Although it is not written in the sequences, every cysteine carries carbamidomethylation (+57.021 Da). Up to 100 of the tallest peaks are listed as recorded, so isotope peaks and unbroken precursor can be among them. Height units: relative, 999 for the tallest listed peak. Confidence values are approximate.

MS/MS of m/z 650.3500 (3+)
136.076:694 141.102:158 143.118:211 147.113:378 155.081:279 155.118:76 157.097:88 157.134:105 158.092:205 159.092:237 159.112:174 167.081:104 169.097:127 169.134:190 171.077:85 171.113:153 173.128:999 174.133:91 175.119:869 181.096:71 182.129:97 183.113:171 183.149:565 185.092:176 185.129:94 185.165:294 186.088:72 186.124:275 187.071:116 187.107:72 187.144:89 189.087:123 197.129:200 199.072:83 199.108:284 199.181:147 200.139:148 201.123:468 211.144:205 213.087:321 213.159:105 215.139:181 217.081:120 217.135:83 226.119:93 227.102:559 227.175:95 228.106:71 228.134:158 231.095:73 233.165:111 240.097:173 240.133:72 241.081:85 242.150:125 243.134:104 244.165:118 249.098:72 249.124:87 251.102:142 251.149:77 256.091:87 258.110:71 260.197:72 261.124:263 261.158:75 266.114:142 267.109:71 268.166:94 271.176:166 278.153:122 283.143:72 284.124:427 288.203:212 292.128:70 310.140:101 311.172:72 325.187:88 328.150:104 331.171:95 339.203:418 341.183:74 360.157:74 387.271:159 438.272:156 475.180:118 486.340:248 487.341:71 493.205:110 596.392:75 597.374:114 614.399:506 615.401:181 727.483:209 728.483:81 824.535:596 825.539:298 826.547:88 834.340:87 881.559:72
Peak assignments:
| m/z | ion |
|---|---|
| 175.119 | y1 |
| 288.203 | y2 |
| 387.271 | y3 |
| 486.340 | y4 |
| 614.399 | y5 |
| 727.483 | y6 |
| 824.535 | y7 |
| 201.123 | b2 |
| 158.092 | y1-17 |
| 271.176 | y2-17 |
| 597.374 | y5-17 |
| 183.113 | b2-18 |
| 173.128 | a2 |
| 266.114 | GPE-18 internal |
| 283.143 | QGP internal |
| 284.124 | GPE internal |
| 310.140 | PET-18 internal |
| 328.150 | PET internal |
| 339.203 | PIQ internal |
| 438.272 | PIQV internal |
| 174.133 | a2 iso1 |
| 487.341 | y4 iso1 |
| 615.401 | y5 iso1 |
| 728.483 | y6 iso1 |
| 825.539 | y7 iso1 |
| 826.547 | y7 iso2 |
Plausible peptides: {"SLEQGPEGPETPIQVVLR": 0.99}
Elemental formula: C85H141N23O29; Intensity explained: 39%; Protein match: Kinesin-like protein KIF12 (KIF12, Q96FN5); Taxon: Homo sapiens; Stretches of unproven order: S1-L2, E3-T11

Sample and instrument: The sample material stems from Homo sapiens. Recorded for this sample: material: urinary exosomes. The peptides come from proteins digested with trypsin. Method used for fragmentation: HCD.